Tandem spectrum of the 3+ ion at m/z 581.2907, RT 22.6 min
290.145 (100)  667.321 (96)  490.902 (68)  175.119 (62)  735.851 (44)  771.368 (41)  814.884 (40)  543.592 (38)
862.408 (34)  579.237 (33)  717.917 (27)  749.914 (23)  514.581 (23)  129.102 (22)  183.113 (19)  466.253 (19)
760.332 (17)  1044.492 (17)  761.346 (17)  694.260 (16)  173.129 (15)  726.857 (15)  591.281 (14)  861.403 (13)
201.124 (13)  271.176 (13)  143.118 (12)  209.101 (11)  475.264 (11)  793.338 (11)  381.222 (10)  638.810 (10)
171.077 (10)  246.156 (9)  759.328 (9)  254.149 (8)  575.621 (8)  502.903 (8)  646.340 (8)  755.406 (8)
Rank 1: LSAHGVRVEVDSSDDR [0.90]
Mods: none
Explained intensity: 68%
Bond coverage: 10 of 15
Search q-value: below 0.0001
Protein: Threonine--tRNA ligase (thrS, Q0RFD7)
Protein positions: 616-631
Organism: Frankia alni
Measured neutral mass: 1740.850 Da
Explained peaks:
- a2, 173.129
- y1, 175.119
- b2-H2O, 183.113
- b2, 201.124
- b3-H2O, 254.149
- y2, 290.145
- b9^2, 475.264
- y13^3, 490.902
- y14^3, 514.581
- y15^3, 543.592
- y5, 579.237
- y11^2, 638.810
- y12^2, 667.321
- y6, 694.260
- b14^2, 726.857
- y13^2, 735.851
- y14^2, 771.368
- y7, 793.338
- y15^2, 814.884

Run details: Organism(s): Frankia alni ACN14a. Sample conditions: strain: ACN14a. The protease used was trypsin. Instrument for these spectra: Q Exactive.